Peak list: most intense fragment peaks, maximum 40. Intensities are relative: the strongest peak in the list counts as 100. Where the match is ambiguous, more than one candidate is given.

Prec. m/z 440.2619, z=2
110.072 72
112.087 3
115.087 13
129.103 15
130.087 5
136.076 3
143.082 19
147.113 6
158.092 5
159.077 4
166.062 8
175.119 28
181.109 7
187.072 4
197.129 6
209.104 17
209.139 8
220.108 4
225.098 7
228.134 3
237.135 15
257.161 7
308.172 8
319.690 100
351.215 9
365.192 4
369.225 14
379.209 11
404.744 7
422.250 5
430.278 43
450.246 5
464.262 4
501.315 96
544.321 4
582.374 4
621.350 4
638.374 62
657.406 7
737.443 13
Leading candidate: AAVHAGVVR (high)
Modified residues: none | Chemical formula: C38H66N14O10 | Explained intensity: 88% | Bond coverage: 6 of 8 | Stretches of unproven order: G6-V8
Fragment ions:
319.690  y6++
501.315  y5
110.072  Imm-H
638.374  y6
430.278  y4
175.119  y1
143.082  b2
209.104  HA internal
237.135  VH internal
369.225  y7++
115.087  a2
737.443  y7
379.209  b4
351.215  a4
209.139  VH-CO internal
308.172  AVH internal
181.109  HA-CO internal
404.744  y8++
257.161  y2-NH3
450.246  b5
422.250  a5
158.092  y1-NH3
365.192  VHAG internal
621.350  y6-NH3
112.087  Imm-R-NH3
228.134  AGV internal

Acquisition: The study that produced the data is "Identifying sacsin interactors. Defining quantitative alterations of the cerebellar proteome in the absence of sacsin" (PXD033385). Organisms in this study: Homo sapiens and Mus musculus. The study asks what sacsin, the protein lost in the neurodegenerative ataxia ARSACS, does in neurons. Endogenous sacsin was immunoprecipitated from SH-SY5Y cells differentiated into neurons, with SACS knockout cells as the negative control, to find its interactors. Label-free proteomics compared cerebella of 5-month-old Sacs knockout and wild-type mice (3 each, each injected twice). Conditions of this sample: strain: SH-SY5Y; material: SH-SY5Y cells differentiated into neurons; genotype: SACS knockout; treatment: anti-sacsin immunoprecipitation; extract: sacsin immunoprecipitation eluate; method: Q Exactive HF. The peptides come from proteins digested with trypsin. Dissociation method: HCD.